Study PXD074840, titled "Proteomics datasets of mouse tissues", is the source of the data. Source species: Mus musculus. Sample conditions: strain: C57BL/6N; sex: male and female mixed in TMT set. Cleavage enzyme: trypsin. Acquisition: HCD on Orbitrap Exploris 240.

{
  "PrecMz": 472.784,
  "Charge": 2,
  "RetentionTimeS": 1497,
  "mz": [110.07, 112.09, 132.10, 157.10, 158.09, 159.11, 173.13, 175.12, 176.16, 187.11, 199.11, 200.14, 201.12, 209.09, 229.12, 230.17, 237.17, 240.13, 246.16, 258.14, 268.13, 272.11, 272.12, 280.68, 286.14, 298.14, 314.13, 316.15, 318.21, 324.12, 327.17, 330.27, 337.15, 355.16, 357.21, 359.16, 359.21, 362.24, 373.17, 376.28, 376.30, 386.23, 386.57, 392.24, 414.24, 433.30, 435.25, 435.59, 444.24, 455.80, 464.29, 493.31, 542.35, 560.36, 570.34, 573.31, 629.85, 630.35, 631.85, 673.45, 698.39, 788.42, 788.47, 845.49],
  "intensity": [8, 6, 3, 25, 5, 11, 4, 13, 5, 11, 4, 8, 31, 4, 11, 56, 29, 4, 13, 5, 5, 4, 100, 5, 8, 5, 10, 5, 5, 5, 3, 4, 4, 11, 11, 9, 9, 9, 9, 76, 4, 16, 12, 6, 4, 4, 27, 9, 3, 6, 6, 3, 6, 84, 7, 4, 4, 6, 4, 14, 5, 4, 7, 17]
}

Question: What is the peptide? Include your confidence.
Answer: VGDLSPK[TMT6plex]
How sure: firm

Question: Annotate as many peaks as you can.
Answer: b2 (157.10), int(LS-CO) (173.13), int(LS) (201.12), int(DL) (229.12), intact tag (230.17), b3 (272.12), int(GDL) (286.14), int(DLS-H2O) (298.14), int(DLS) (316.15), int(GDLS) (373.17), y1 (376.28), y6-H2O++ (414.24), y3-H2O (542.35), y3 (560.36), y4 (673.45), y5 (788.47), y6 (845.49)